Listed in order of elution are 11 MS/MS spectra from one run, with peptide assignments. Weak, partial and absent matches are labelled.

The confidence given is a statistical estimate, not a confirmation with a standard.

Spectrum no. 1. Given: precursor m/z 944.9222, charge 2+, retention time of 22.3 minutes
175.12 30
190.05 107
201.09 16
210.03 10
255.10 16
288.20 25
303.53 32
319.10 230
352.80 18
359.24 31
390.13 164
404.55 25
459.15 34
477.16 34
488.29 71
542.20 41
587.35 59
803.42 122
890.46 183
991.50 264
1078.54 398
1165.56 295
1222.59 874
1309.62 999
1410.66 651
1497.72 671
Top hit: FC(cam)DSTLQTC(cam)QLSC(cam)LR
How sure: 0.30
Close rivals: ASSGSSTSTSGRATGTSNDR at M+2 0.05
Measured neutral mass: 1887.830 Da
Peak labels, assuming the first: 175.12 is y1 | 288.20 is y2 | 1165.56 is y9

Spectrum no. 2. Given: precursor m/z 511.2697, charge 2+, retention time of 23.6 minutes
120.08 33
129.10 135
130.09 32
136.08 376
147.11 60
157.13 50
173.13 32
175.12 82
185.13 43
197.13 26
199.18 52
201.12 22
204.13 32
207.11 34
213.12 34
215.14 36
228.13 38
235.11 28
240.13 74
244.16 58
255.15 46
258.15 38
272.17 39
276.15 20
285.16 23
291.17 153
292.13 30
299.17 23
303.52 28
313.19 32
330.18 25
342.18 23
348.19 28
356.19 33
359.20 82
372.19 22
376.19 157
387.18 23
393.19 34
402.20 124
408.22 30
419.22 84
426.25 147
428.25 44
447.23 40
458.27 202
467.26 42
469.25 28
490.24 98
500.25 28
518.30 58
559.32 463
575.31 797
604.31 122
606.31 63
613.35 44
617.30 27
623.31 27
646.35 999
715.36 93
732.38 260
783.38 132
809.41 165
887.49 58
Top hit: (fo)-ALYAGVQSGK
How sure: 0.90
Measured neutral mass: 1020.525 Da; Residues the ladder does not order: A1-L2
Peak labels: 129.10 is y1-H2O | 130.09 is y1-NH3 | 136.08 is immonium Y | 147.11 is y1 | 185.13 is a2 | 204.13 is y2 | 207.11 is int(YA-CO) | 213.12 is b2 | 228.13 is int(VQ) | 235.11 is int(YA) | 285.16 is int(GVQ) | 291.17 is y3 | 292.13 is int(YAG) | 348.19 is a3 | 376.19 is b3 | 402.20 is y4-NH3 | 419.22 is y4 | 447.23 is b4 | 518.30 is y5 | 575.31 is y6 | 646.35 is y7 | 809.41 is y8

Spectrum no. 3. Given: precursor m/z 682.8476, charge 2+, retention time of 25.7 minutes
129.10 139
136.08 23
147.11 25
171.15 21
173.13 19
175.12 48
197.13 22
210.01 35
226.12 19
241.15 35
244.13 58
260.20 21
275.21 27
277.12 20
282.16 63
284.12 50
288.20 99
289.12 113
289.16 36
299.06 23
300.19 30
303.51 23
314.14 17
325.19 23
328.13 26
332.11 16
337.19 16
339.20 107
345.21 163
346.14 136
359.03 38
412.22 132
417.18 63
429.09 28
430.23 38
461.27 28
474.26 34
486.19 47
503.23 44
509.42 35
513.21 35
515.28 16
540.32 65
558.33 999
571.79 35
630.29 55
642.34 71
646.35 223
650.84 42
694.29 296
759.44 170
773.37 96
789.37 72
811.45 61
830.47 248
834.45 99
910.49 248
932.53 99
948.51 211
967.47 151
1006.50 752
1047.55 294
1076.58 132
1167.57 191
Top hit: (fo)-IM(ox)GANYIPGEKK
How sure: 0.90
Organism: Chlamydomonas reinhardtii; Measured neutral mass: 1363.681 Da; Residues the ladder does not order: I1-M2, N5-Y6, G9-E10
Peak labels: 129.10 is y1-H2O | 136.08 is immonium Y | 147.11 is y1 | 275.21 is y2 | 284.12 is int(PGE) | 289.12 is b2 | 328.13 is b3-H2O | 346.14 is b3 | 412.22 is int(PGEK) | 417.18 is b4 | 461.27 is y4 | 513.21 is b5-H2O | 540.32 is y5-H2O | 558.33 is y5 | 630.29 is b6-CH4SO | 694.29 is b6 | 789.37 is b7-H2O | 948.51 is y8 | 1076.58 is y10

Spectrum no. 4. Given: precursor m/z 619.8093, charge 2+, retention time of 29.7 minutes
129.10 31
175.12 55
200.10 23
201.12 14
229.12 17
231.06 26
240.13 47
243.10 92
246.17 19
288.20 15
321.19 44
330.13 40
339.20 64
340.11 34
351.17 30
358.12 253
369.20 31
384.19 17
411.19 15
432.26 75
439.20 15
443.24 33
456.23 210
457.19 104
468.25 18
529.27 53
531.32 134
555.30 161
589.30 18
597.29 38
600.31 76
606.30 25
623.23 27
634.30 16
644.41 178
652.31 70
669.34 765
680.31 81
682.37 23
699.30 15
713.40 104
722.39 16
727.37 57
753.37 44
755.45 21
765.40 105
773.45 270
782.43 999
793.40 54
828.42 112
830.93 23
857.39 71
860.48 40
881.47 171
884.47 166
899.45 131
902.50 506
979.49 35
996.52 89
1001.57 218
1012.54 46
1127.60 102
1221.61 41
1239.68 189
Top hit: (fo)-VDDVINVSGHR
How sure: 0.80
Close rivals: (fo)-VDDVLNVSGHR 0.10
Measured neutral mass: 1237.604 Da
Peak labels, assuming the first: 175.12 is y1 | 231.06 is int(DD) | 243.10 is b2 | 330.13 is a3 | 340.11 is b3-H2O | 358.12 is b3 | 369.20 is y3 | 439.20 is y4-NH3 | 456.23 is y4 | 555.30 is y5 | 652.31 is y6-NH3 | 669.34 is y6 | 765.40 is y7-NH3 | 782.43 is y7 | 979.49 is y9-NH3 | 996.52 is y9

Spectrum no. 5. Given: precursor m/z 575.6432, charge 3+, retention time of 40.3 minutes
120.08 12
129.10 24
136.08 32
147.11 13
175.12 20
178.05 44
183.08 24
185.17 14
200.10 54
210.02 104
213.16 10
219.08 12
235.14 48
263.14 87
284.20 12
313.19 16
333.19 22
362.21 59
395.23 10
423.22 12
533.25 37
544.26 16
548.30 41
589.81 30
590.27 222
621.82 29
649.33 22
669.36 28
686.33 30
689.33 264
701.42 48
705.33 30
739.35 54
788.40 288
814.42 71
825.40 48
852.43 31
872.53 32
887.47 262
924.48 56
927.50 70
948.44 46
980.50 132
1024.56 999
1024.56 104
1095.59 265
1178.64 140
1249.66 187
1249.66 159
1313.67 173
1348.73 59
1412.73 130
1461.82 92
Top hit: AQLVAM(ox)APIKD(-h2o)EWVR
How sure: 0.70
Close rivals: AQLVAM(ox)APIKDE(-h2o)WVR 0.15
Organism: Chlamydomonas reinhardtii; Measured neutral mass: 1723.908 Da
Peak labels, assuming the first: 175.12 is y1 | 183.08 is b2-NH3 | 185.17 is int(LV-CO) | 200.10 is b2 | 213.16 is int(LV) | 219.08 is int(AM(ox)) | 284.20 is int(LVA) | 313.19 is b3 | 395.23 is b4-NH3 | 548.30 is y9^2 | 621.82 is y10^2 | 686.33 is y5 | 814.42 is y6 | 927.50 is y7 | 1024.56 is y8 | 1095.59 is y9 | 1178.64 is y10-CH4SO | 1249.66 is y11-CH4SO | 1313.67 is y11 | 1348.73 is y12-CH4SO | 1412.73 is y12 | 1461.82 is y13-CH4SO

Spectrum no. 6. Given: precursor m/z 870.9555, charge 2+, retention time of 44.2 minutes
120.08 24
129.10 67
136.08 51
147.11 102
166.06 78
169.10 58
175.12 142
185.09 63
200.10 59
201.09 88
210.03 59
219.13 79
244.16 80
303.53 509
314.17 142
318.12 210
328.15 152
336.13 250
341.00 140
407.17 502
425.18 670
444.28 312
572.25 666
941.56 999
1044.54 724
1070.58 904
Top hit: (fo)-HSTAFVAANANVLGNVK
How sure: 0.40
Measured neutral mass: 1739.896 Da
Peak labels: 120.08 is immonium F | 129.10 is y1-H2O | 147.11 is y1 | 166.06 is b1 | 336.13 is b3-H2O | 407.17 is b4-H2O | 425.18 is b4 | 572.25 is b5 | 1070.58 is y11

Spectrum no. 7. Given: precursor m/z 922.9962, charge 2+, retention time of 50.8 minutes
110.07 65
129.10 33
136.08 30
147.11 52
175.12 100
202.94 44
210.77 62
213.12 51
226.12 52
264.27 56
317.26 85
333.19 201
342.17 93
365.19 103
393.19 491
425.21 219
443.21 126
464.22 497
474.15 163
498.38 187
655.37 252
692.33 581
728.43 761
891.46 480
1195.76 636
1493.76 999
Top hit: (fo)-NIHALDPQSIPTQAALK
How sure: 0.35
Measured neutral mass: 1843.978 Da
Peak labels: 110.07 is immonium H | 129.10 is y1-H2O | 147.11 is y1 | 365.19 is a3 | 393.19 is b3 | 464.22 is b4 | 692.33 is b6 | 728.43 is y7

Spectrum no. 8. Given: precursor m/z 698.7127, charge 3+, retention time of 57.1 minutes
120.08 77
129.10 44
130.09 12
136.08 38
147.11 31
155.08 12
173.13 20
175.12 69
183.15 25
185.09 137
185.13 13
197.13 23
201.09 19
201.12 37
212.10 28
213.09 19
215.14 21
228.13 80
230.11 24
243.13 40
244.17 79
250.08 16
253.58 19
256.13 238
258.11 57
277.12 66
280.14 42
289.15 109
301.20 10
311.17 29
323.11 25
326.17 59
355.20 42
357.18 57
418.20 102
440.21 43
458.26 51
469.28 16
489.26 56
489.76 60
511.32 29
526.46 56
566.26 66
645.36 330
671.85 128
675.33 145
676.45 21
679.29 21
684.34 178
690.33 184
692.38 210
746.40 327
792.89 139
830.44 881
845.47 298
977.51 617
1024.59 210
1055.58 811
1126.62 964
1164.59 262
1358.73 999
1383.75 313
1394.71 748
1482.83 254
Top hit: (ac)-AAAVQEVGTVAGASTRPELPK
How sure: 0.35
Measured neutral mass: 2093.116 Da
Peak labels: 129.10 is y1-H2O | 130.09 is y1-NH3 | 147.11 is y1 | 185.09 is b2 | 228.13 is a3 | 244.17 is y2 | 256.13 is b3 | 355.20 is b4 | 357.18 is int(VQE) | 692.38 is y14^2 | 1055.58 is y10 | 1126.62 is y11 | 1383.75 is y14 | 1482.83 is y15

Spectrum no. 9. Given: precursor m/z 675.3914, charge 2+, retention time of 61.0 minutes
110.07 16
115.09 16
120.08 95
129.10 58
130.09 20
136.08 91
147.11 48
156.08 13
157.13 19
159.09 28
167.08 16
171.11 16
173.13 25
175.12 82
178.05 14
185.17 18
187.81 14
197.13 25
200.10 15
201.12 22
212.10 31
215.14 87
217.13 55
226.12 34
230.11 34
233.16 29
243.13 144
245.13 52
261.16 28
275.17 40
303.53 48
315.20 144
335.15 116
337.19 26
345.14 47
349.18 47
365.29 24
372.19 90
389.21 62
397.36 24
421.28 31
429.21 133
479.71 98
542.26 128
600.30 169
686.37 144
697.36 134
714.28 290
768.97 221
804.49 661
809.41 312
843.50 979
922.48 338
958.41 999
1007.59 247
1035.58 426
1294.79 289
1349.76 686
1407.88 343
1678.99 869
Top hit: unassigned
Measured neutral mass: 1348.768 Da

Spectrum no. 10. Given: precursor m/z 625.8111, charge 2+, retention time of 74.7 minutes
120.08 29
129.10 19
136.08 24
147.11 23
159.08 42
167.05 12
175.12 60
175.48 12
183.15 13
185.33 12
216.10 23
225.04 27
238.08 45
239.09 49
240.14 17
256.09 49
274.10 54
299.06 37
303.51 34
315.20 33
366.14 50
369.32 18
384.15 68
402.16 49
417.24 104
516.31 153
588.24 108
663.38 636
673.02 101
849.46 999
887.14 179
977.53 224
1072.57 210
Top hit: (fo)-GTSQWFVLER
How sure: 0.90
Organism: Chlamydomonas reinhardtii; Measured neutral mass: 1249.608 Da; Residues the ladder does not order: G1-S3, L8-E9
Peak labels: 120.08 is immonium F | 175.12 is y1 | 216.10 is int(SQ) | 256.09 is b3-H2O | 274.10 is b3 | 384.15 is b4-H2O | 402.16 is b4 | 417.24 is y3 | 516.31 is y4 | 588.24 is b5 | 663.38 is y5 | 849.46 is y6 | 977.53 is y7

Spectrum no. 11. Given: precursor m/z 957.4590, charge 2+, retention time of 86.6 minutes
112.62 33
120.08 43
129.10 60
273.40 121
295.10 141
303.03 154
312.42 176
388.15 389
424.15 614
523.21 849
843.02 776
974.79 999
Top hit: (fo)-EHEVFTSVNPFAFAYK
How sure: 0.35
Measured neutral mass: 1912.903 Da
Peak labels: 120.08 is immonium F | 129.10 is y1-H2O | 295.10 is b2 | 424.15 is b3 | 523.21 is b4

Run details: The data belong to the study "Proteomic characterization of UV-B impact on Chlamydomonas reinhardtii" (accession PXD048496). Derived from Chlamydomonas reinhardtii. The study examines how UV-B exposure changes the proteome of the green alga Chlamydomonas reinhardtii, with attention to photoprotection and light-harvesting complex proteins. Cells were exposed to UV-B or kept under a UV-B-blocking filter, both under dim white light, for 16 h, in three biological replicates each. Conditions of this sample: material: cells, membrane-enriched pellet; treatment: control (UV-B blocked); time: 16 h; medium: High Salt Medium. Cleavage enzyme: trypsin. Which instrument? Q Exactive HF.